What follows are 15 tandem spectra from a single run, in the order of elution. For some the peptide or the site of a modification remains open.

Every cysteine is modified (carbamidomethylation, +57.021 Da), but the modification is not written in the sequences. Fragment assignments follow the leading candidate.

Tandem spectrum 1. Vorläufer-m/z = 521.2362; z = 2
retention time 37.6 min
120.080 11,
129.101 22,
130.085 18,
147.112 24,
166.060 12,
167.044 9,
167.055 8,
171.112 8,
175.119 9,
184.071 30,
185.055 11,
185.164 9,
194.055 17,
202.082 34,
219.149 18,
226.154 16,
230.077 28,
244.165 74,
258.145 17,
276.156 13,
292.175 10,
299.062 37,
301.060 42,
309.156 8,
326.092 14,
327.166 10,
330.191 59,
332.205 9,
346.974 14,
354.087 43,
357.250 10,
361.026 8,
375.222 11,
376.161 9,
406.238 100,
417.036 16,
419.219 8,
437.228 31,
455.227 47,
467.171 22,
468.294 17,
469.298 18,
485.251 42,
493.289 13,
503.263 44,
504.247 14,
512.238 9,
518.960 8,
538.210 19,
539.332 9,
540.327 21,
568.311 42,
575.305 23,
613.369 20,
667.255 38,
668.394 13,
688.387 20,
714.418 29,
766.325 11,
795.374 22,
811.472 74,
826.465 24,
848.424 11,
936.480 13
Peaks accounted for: no ion series assigned
Leading candidate: no peptide assigned
Precursor neutral mass: 1040.458 Da

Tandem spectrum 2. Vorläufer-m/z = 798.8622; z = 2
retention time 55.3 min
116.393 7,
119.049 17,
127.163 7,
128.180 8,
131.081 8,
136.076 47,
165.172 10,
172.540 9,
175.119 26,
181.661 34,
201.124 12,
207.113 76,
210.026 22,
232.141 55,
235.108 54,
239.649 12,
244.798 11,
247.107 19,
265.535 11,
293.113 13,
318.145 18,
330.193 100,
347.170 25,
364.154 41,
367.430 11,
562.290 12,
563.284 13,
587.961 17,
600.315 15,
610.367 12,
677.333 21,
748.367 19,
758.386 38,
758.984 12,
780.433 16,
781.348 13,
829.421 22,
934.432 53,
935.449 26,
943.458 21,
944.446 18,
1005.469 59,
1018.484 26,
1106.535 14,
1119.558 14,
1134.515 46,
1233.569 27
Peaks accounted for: 175.119 (y1 +R) | 232.141 (y2 +G) | 347.170 (y3 +N(deam)) | 677.333 (y6 +TTQ) | 748.367 (y7 +A) | 934.432 (y9 +GE) | 1005.469 (y10 +A) | 1134.515 (y11 +E) | 1233.569 (y12 +V) | 235.108 (b2 +AY) | 364.154 (b3 +E) | 207.113 (a2) | 293.113 (YE internal) | 136.076 (imm(Y))
Leading candidate: AYEVEAGEATTQN(deam)GR - high, 99%
Precursor mass error: +2.2 ppm
Precursor neutral mass: 1595.710 Da

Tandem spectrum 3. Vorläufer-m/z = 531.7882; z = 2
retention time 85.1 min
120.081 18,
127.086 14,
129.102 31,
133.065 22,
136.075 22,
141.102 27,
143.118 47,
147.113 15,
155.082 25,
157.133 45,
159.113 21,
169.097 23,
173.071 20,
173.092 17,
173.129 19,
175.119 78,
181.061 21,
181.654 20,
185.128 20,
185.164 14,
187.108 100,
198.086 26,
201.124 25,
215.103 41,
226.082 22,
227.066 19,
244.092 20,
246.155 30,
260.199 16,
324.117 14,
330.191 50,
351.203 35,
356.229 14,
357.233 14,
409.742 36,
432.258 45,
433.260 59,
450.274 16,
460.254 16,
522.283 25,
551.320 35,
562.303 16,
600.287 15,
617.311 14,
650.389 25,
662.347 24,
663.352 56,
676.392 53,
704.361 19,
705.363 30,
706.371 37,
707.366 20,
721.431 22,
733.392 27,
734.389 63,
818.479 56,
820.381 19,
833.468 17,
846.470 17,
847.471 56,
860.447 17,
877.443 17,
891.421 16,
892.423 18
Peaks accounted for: 147.113 (y1 +K) | 351.203 (y3 +GF) | 450.274 (y4 +V) | 551.320 (y5 +T) | 650.389 (y6 +V) | 721.431 (y7 +A) | 818.479 (y8 +P) | 409.742 (y8²⁺) | 244.092 (b2 +QD) | 129.102 (y1-H2O) | 226.082 (b2-H2O) | 227.066 (b2-NH3) | 324.117 (b3-NH3) | 522.283 (parent-H2O²⁺) | 120.081 (imm(F))
Leading candidate: QDPAVTVGFK via the M+1 peak - high, 99%
Precursor neutral mass: 1061.562 Da (M+1 peak)

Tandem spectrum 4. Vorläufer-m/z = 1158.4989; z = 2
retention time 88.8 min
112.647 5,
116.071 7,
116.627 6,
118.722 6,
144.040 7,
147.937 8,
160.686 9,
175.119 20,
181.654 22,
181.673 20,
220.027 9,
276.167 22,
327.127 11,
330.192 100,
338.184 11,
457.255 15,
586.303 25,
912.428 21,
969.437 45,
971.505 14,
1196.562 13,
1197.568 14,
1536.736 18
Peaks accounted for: 175.119 (y1 +R) | 338.184 (y2 +Y) | 586.303 (y4 +FT) | 912.428 (y8) | 969.437 (y9 +G) | 1196.562 (y11 +NI) | 1536.736 (y15) | 1197.568 (y11 isotope)
Leading candidate: NDM(ox)DGTEPATANIGPGGDFTYR via the M+1 peak - fairly high, 90%
Precursor neutral mass: 2314.983 Da (M+1 peak)

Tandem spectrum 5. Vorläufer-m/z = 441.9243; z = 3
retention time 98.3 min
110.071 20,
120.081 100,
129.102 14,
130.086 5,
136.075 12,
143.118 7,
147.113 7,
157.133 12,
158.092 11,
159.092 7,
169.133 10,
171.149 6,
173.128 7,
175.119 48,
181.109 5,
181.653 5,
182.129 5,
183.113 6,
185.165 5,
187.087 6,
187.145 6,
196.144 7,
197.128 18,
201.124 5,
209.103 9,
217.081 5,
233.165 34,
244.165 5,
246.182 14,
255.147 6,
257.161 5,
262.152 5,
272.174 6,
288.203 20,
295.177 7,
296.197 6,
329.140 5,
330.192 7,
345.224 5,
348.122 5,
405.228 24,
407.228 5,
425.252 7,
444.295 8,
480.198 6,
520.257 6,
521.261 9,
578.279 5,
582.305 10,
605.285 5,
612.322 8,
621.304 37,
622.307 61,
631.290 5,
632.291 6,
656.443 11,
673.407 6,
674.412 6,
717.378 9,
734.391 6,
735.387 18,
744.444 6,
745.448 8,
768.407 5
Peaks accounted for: 175.119 (y1 +R) | 612.322 (y6) | 768.407 (y8 +GV) | 158.092 (y1-NH3) | 157.133 (a2) | 110.071 (imm(H))
Leading candidate: AIVVATGVGTAAHR via the M+1 peak - very low, 35%
Precursor neutral mass: 1322.751 Da (M+1 peak)

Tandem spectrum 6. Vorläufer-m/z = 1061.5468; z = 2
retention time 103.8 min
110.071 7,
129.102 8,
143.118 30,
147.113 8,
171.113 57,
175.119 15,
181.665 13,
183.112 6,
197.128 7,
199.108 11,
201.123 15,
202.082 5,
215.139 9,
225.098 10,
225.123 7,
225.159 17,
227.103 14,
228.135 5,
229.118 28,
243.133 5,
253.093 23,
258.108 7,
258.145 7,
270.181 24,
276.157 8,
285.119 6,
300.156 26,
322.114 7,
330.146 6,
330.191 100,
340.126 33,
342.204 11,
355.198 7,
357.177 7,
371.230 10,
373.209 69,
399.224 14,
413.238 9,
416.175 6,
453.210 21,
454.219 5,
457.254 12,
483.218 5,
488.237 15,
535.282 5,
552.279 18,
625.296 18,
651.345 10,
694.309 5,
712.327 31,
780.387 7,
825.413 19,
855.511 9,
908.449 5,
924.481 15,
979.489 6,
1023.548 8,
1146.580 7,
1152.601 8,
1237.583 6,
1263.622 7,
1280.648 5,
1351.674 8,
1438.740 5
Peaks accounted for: 147.113 (y1 +K) | 276.157 (y2 +E) | 373.209 (y3 +P) | 488.237 (y4 +D) | 625.296 (y5 +H) | 712.327 (y6 +S) | 825.413 (y7 +L) | 924.481 (y8 +V) | 1023.548 (y9 +V) | 1152.601 (y10 +E) | 1280.648 (y11 +Q) | 1351.674 (y12 +A) | 171.113 (b2 +VA) | 270.181 (b3 +V) | 399.224 (b4 +E) | 129.102 (y1-H2O) | 258.145 (y2-H2O) | 355.198 (y3-H2O) | 694.309 (y6-H2O) | 1263.622 (y11-NH3) | 979.489 (b19-NH3²⁺) | 143.118 (a2) | 371.230 (a4) | 183.112 (LS-H2O internal) | 199.108 (PE-CO internal) | 201.123 (LS internal) | 202.082 (NS internal) | 215.139 (EL-CO internal) | 225.098 (SH internal) | 225.123 (EL-H2O internal) | 227.103 (PE internal) | 229.118 (VE internal) | 243.133 (EL internal) | 253.093 (HD internal) | 258.108 (QE internal) | 300.156 (AVE internal) | 322.114 (SHD-H2O internal) | 340.126 (SHD internal) | 342.204 (VEL internal) | 357.177 (QEV internal) | 413.238 (AVEL internal) | 416.175 (SAQE internal) | 453.210 (LSHD internal) | 110.071 (imm(H))
Leading candidate: VAVELGNSAQEVVLSHDPEK via the M+1 peak - high, 99%
Precursor neutral mass: 2121.079 Da (M+1 peak)

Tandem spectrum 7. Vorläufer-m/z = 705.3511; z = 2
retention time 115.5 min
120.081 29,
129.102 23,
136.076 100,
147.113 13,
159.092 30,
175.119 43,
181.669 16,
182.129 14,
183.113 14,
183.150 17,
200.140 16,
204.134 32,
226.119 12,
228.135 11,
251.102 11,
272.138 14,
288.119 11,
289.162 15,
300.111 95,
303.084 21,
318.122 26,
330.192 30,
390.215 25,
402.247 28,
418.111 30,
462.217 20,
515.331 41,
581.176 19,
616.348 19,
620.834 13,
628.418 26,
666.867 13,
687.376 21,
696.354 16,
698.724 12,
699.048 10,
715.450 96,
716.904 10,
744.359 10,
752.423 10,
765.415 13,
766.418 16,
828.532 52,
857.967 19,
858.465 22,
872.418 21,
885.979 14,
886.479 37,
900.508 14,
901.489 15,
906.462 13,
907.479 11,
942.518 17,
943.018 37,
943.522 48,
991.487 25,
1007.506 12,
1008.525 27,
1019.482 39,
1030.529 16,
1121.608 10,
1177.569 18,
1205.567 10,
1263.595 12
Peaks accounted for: 147.113 (y1 +K) | 204.134 (y2 +G) | 390.215 (y3 +W) | 744.359 (b6) | 872.418 (b8 +AG) | 1019.482 (b9 +F) | 1205.567 (b10 +W) | 129.102 (y1-H2O) | 991.487 (a9) | 1177.569 (a10) | 120.081 (imm(F)) | 159.092 (imm(W))
Leading candidate: TREEVEAGFWGK via the M+1 peak - medium, 65%
Precursor neutral mass: 1408.688 Da (M+1 peak)

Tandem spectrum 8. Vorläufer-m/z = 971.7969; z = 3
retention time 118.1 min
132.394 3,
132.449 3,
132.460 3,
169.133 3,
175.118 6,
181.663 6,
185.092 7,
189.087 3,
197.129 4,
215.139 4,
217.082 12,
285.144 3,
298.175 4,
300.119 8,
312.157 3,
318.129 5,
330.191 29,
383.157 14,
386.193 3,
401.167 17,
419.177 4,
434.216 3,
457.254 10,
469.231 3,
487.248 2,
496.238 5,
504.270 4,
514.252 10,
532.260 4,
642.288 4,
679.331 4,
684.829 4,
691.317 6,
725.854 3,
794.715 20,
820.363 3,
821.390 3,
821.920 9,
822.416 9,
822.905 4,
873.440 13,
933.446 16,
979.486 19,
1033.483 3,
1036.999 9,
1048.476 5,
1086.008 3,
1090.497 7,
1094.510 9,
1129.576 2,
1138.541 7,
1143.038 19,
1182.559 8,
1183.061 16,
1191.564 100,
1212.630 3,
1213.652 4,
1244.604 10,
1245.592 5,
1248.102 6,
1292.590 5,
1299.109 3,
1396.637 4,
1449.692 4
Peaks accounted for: 175.118 (y1 +R) | 434.216 (y3 +MQ) | 691.317 (y5 +QE) | 820.363 (y6 +E) | 933.446 (y7 +I) | 1048.476 (y8 +D) | 1244.604 (y10 +PV) | 821.920 (y13²⁺ +RIE) | 979.486 (y16²⁺ +SLD) | 1036.999 (y17²⁺ +D) | 1094.510 (y18²⁺ +D) | 1143.038 (y19²⁺ +P) | 1191.564 (y20²⁺ +P) | 1248.102 (y21²⁺ +L) | 217.082 (b2 +TD) | 318.129 (b3 +T) | 419.177 (b4 +T) | 532.260 (b5 +L) | 1086.008 (y18-NH3²⁺) | 1182.559 (y20-H2O²⁺) | 1183.061 (y20-NH3²⁺) | 300.119 (b3-H2O) | 401.167 (b4-H2O) | 514.252 (b5-H2O) | 189.087 (a2) | 169.133 (PV-CO internal) | 197.129 (PV internal) | 215.139 (TL internal) | 312.157 (PVD internal) | 822.416 (y13²⁺ isotope)
Leading candidate: TDTTLPPDDSLDRIEPVDIEQEMQR - fairly high, 90% / TDTTLPPDDSLDRIEPVDIQQEMER - very low, 10%
Different peptides fit this precursor.
Precursor mass error: -0.7 ppm
Precursor neutral mass: 2912.369 Da

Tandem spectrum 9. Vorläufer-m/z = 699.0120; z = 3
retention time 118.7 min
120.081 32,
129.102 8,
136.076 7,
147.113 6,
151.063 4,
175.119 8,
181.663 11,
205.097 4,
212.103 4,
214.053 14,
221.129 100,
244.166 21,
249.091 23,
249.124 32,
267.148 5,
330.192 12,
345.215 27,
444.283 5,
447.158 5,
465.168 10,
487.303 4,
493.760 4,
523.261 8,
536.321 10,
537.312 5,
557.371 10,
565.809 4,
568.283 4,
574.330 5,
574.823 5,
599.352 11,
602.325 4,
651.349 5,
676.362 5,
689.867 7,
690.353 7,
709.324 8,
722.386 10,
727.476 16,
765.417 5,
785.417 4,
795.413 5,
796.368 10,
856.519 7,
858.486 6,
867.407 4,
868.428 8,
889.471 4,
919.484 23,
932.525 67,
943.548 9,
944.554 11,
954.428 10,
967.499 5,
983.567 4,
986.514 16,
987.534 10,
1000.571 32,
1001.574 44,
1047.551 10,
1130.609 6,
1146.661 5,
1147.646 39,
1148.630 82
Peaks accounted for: 175.119 (y1 +R) | 523.261 (y5) | 709.324 (y7 +GE) | 796.368 (y8 +S) | 867.407 (y9 +A) | 954.428 (y10 +S) | 136.076 (imm(Y))
Leading candidate: SVGAQWLDLGISASGEGGYAR via the M+1 peak - low, 60% / SVGAQ(deam)WLDLGISASGEGGYAR - very low, 5%
The extra dalton could be deamidation or an isotope peak.
Precursor neutral mass: 2094.014 Da (M+1 peak)

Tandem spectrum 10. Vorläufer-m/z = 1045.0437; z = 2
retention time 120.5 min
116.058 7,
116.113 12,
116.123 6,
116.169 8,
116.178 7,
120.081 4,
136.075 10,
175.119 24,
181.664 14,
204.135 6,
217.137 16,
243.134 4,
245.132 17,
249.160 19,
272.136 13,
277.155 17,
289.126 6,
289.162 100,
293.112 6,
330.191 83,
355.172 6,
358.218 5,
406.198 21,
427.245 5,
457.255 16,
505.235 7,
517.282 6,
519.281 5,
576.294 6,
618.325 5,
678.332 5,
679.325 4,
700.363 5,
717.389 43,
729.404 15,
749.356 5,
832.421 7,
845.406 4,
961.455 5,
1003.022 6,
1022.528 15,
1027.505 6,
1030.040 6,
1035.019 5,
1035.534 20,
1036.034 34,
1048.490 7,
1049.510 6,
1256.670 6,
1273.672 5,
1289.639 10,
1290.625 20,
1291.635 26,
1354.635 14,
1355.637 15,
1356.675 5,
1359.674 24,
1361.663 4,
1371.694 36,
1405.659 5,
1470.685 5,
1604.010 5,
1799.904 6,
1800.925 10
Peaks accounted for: 175.119 (y1 +R) | 289.162 (y2 +N) | 505.235 (y4 +TD) | 618.325 (y5 +L) | 717.389 (y6 +V) | 832.421 (y7 +D) | 961.455 (y8 +E) | 1048.490 (y9 +S) | 1359.674 (y12 +PTL) | 245.132 (b2 +ML) | 358.218 (b3 +I) | 729.404 (b6 +SQR) | 1256.670 (b11) | 1371.694 (b12 +D) | 1799.904 (b16) | 272.136 (y2-NH3) | 700.363 (y6-NH3) | 427.245 (b4-H2O) | 217.137 (a2) | 1035.534 (parent-H2O²⁺) | 1036.034 (parent-NH3²⁺)
Leading candidate: MLISQRPTLSEDVLTDNR via the M+1 peak - high, 99%
Precursor neutral mass: 2088.073 Da (M+1 peak)

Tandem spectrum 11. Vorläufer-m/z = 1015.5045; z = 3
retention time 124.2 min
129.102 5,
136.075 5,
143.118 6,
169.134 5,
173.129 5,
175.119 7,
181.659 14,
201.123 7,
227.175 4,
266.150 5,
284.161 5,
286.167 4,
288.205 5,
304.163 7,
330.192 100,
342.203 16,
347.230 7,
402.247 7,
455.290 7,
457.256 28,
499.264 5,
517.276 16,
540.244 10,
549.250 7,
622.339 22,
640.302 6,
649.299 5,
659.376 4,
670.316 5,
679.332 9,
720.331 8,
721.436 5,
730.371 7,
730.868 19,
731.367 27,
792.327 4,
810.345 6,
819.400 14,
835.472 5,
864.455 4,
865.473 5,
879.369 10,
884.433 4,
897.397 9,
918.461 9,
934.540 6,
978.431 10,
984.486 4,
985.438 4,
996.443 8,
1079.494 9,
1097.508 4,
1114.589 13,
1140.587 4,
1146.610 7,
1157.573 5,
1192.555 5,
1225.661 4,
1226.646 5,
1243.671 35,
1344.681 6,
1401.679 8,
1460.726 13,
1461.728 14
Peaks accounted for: 347.230 (y3 +SLK) | 721.436 (y7) | 835.472 (y8 +N) | 934.540 (y9 +V) | 1146.610 (y11 +PD) | 1243.671 (y12 +P) | 622.339 (y12²⁺) | 810.345 (b8) | 996.443 (b10 +SV) | 549.250 (b11²⁺ +T) | 649.299 (b13²⁺ +LS) | 129.102 (y1-H2O) | 1225.661 (y12-H2O) | 1226.646 (y12-NH3) | 792.327 (b8-H2O) | 879.369 (b9-H2O) | 978.431 (b10-H2O) | 1079.494 (b11-H2O) | 540.244 (b11-H2O²⁺) | 1192.555 (b12-H2O) | 640.302 (b13-H2O²⁺)
Leading candidate: VNAHDDSASVTLSLSDSTPPDVNGFGISLK via the M+1 peak - fairly high, 90%
Precursor neutral mass: 3043.492 Da (M+1 peak)

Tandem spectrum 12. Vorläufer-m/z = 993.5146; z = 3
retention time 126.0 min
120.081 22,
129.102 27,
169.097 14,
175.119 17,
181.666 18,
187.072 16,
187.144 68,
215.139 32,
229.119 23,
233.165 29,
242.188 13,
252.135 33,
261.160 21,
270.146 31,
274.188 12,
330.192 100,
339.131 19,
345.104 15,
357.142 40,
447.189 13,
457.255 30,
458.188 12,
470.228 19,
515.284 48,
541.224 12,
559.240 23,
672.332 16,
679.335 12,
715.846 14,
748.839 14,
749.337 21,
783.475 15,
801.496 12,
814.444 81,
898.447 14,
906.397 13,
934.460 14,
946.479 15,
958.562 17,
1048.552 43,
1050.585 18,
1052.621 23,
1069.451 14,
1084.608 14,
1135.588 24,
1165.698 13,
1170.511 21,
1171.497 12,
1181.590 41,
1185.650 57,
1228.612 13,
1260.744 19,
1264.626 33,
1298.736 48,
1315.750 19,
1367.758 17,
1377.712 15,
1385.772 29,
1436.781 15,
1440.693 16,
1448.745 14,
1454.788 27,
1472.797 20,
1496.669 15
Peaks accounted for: 175.119 (y1 +R) | 814.444 (y8) | 1048.552 (y10 +PH) | 1135.588 (y11 +S) | 1264.626 (y12 +E) | 1377.712 (y13 +I) | 1448.745 (y14 +A) | 1181.590 (y23²⁺) | 187.072 (b2 +DA) | 715.846 (b14²⁺) | 357.142 (b4-H2O) | 470.228 (b5-H2O)
Leading candidate: DASTLKPMLAAGNCVAIESPHPSPLSASR via the M+1 peak - fairly high, 90%
Precursor neutral mass: 2977.522 Da (M+1 peak)

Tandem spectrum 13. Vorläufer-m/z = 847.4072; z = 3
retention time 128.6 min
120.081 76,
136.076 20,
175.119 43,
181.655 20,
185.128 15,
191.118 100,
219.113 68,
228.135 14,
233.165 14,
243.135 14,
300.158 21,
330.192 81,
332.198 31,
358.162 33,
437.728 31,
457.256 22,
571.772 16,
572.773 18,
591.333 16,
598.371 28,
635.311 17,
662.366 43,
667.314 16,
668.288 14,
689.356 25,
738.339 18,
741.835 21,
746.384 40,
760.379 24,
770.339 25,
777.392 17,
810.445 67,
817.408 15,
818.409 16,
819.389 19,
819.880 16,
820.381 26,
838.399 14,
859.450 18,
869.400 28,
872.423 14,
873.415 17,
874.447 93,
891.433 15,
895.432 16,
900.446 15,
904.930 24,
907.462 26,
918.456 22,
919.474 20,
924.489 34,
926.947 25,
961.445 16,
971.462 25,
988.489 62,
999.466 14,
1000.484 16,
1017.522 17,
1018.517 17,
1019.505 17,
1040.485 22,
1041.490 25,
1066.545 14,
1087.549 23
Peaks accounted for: no ion series assigned
Leading candidate: no peptide assigned
Precursor neutral mass: 2539.200 Da

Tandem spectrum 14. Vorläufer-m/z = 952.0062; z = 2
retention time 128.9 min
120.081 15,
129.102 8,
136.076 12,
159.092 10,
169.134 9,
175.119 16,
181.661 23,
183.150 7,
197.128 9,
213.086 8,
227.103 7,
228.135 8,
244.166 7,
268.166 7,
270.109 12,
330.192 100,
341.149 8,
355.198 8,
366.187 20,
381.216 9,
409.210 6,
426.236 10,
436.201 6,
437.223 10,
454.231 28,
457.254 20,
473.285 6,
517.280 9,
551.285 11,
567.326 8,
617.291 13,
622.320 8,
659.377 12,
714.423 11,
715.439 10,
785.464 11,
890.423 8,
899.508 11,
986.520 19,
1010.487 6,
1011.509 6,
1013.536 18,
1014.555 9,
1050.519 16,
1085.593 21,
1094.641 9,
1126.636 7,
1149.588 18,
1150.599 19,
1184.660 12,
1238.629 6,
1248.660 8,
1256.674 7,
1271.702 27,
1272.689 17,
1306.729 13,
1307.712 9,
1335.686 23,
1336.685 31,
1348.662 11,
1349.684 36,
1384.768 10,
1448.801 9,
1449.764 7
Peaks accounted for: 175.119 (y1 +R) | 436.201 (y4 +GGM(ox)) | 1050.519 (y10) | 1149.588 (y11 +V) | 1248.660 (y12 +V) | 1335.686 (y13 +S) | 1448.801 (y14 +I) | 270.109 (b3 +DGP) | 454.231 (b5 +LA) | 986.520 (y10-CH4SO) | 1085.593 (y11-CH4SO) | 1184.660 (y12-CH4SO) | 1271.702 (y13-CH4SO) | 426.236 (a5) | 1150.599 (y11 isotope) | 1336.685 (y13 isotope)
Leading candidate: DGPLAISVVSTAELIGGM(ox)R via the M+1 peak - fairly high, 90%
Precursor neutral mass: 1901.998 Da (M+1 peak)

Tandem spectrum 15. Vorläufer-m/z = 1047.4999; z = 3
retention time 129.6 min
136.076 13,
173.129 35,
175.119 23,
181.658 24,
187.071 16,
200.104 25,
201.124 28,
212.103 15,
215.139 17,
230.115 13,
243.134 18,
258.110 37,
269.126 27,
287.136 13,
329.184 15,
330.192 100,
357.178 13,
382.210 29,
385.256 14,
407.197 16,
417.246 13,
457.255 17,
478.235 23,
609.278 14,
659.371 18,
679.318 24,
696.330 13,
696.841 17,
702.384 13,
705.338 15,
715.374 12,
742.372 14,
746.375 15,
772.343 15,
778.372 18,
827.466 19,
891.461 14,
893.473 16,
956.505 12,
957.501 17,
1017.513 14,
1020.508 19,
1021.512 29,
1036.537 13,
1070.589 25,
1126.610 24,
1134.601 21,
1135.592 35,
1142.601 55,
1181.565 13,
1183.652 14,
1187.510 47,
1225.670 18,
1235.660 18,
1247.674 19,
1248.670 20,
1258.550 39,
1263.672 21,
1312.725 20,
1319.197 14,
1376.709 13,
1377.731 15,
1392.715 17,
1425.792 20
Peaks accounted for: 407.197 (y3 +MEK) | 478.235 (y4 +A) | 609.278 (y5 +M) | 772.343 (y6 +Y) | 1187.510 (y10) | 1258.550 (y11 +A) | 200.104 (b2 +AQ) | 287.136 (b3 +S) | 742.372 (b7) | 1017.513 (b9 +QF) | 269.126 (b3-H2O) | 382.210 (b4-H2O) | 212.103 (AGT-H2O internal) | 230.115 (AGT internal) | 329.184 (QSI internal) | 136.076 (imm(Y))
Leading candidate: AQSILDNQFYQTVATSLAGTQEYMAMEK via the M+2 peak - fairly high, 90%
Precursor neutral mass: 3139.478 Da (M+2 peak)

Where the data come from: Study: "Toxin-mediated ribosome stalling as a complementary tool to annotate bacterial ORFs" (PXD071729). This one is from Mycobacterium tuberculosis H37Rv. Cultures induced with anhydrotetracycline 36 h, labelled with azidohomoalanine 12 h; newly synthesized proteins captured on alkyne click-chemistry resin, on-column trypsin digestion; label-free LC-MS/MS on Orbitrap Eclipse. Digestion protease: trypsin. The mass spectrometer used for acquisition was Orbitrap Eclipse.